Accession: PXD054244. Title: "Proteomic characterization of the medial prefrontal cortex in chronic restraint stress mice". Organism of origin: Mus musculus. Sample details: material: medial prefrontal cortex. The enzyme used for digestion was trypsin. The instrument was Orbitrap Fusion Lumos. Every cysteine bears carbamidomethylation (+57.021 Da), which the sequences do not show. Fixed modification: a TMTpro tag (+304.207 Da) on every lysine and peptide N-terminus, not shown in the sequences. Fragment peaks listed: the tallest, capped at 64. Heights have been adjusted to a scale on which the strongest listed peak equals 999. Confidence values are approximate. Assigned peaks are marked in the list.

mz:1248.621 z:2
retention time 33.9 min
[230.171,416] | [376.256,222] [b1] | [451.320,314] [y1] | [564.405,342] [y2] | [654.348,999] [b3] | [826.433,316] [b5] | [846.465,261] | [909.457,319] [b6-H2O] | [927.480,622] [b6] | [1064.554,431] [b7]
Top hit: AYDATTHFETTCDDIK, 90%
Formula: C96[13C]14H168N22[15N]4O37S; Theoretical neutral mass: 2495.2136 Da; Intensity explained: 84%; Cleavages seen: 7 of 15; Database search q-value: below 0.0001; From protein: Rab GDP dissociation inhibitor beta (Gdi2, Q61598); Protein's organism: Mus musculus; Order taken from the database: Y2-D3, A4-T5, F8-D14